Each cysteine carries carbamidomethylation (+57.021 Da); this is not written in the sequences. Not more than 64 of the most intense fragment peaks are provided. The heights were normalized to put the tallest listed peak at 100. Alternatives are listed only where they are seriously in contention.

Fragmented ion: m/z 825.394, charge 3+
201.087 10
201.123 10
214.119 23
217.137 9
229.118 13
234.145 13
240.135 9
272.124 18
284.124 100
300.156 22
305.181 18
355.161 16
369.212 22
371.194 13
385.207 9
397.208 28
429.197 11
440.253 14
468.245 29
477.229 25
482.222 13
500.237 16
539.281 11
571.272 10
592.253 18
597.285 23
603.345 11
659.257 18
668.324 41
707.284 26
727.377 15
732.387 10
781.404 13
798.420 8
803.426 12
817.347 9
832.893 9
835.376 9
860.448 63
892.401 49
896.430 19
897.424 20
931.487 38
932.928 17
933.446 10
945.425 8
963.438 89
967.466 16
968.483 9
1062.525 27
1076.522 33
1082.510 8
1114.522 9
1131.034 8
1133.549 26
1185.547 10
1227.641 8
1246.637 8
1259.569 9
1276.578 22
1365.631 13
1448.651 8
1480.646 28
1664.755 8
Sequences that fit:
1. AAAPADLAEAIDAW[Dioxidation]IAGKDDGDASK - 0.85
2. none of these - 0.15
Calculated monoisotopic mass: 2473.1609 Da; Explained intensity: 60%; Bonds covered: 16 of 24; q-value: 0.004; Protein: Pyruvate:ferredoxin oxidoreductase (nifJ, E6MEU9); Organism: Pseudoramibacter alactolyticus; Observed mass: 2473.160 Da
Marked peaks: 234.145 is y2 | 305.181 is y3 | 477.229 is y5 | 592.253 is y6 | 707.284 is y7 | 835.376 is y8 | 892.401 is y9 | 963.438 is y10 | 482.222 is y10++ | 1076.522 is y11 | 1365.631 is y13 | 1480.646 is y14 | 1664.755 is y16 | 832.893 is y16++ | 897.424 is y17++ | 932.928 is y18++ | 1082.510 is y21++ | 1131.034 is y22++ | 214.119 is b3 | 945.425 is y10-H2O | 1276.578 is y12-H2O | 933.446 is b19-NH3++ | 240.135 is int(AAP) | 272.124 is int(AEA) | 284.124 is int(PAD) | 300.156 is int(ADL) | 355.161 is int(APAD) | 371.194 is int(ADLA) | 385.207 is int(LAEA) | 397.208 is int(PADL) | 429.197 is int(DLAE) | 468.245 is int(PADLA) | 597.285 is int(PADLAE)

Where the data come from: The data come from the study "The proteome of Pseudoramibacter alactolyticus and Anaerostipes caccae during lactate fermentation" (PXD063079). Organisms in this study: Anaerostipes caccae and Pseudoramibacter alactolyticus. Recorded for this sample: material: cells; time: mid-exponential phase. Cleavage enzyme: trypsin. Fragmentation: HCD; instrument: Q Exactive.